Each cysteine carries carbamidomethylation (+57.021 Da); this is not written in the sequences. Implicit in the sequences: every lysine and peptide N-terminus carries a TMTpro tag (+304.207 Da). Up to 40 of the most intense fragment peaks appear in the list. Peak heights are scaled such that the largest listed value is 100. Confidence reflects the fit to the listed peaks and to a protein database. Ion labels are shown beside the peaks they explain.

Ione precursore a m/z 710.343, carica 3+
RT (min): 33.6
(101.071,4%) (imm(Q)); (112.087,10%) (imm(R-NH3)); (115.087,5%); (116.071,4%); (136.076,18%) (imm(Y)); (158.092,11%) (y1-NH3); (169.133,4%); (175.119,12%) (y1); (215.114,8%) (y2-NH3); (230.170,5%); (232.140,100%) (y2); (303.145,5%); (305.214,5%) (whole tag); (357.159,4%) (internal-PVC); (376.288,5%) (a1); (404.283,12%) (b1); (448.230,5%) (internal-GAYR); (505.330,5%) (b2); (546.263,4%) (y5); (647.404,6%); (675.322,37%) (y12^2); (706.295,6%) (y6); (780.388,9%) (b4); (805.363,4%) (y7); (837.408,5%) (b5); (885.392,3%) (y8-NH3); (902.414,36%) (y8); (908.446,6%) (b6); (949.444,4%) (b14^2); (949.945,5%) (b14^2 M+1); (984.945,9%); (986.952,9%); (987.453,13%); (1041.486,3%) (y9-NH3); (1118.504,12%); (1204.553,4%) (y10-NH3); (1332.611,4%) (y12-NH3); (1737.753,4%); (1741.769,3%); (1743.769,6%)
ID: VTCDGAYRPVCAQDGR
Match probability: 99%
Elemental formula: C81[13C]7H142N26[15N]2O29S2 | Theoretical neutral mass: 2128.0114 Da | Matched intensity: 80% | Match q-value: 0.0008 | From protein: Agrin (AGRN, O00468) | Residues: 419-434 | Species: Homo sapiens | Residues the ladder does not order: C3-D4, Y7-R8, A12-D14

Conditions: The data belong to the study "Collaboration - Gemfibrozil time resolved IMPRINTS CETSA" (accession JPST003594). Taxon: Homo sapiens. Conditions of this sample: strain: PC3; fraction: 5. Cleavage enzyme: trypsin. The mass spectrometer used was Q Exactive, with HCD as the fragmentation method.